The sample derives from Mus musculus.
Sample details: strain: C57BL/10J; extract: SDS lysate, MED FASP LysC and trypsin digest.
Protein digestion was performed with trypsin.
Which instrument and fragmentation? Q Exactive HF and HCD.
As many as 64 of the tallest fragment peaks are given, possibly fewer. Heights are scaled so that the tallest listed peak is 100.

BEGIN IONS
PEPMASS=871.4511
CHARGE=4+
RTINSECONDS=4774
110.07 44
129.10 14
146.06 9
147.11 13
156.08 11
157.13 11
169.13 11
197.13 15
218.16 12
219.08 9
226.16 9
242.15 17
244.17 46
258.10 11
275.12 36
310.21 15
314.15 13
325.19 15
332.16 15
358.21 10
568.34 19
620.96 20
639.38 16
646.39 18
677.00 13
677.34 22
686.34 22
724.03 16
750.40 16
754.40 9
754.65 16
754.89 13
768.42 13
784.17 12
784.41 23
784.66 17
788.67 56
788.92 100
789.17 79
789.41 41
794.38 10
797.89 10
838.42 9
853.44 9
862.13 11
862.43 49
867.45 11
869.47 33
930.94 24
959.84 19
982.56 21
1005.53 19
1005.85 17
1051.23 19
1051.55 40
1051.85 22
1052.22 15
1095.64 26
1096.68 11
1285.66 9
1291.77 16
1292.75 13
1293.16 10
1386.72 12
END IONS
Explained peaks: 147.11 -> y1, 244.17 -> y2, 358.21 -> y3, 568.34 -> y5, 639.38 -> y6, 768.42 -> y7, 869.47 -> y8, 982.56 -> y9, 1095.64 -> y10, 129.10 -> y1-H2O, 226.16 -> y2-H2O, 110.07 -> imm H
Hits:
1) IWHHTFYNELRVAPEEHPMLLTEAPLNPK 90%
Molecular formula: C161H240N42O43S
Mass error: +4.2 ppm
Share of listed intensity explained: 20%
Bond coverage: 9 of 28
From protein: Actin, cytoplasmic 1 (Actb, Q3UBP6)
Location: 85-113
Protein's organism: Mus musculus
Order taken from the database: I1-M19, P25-L26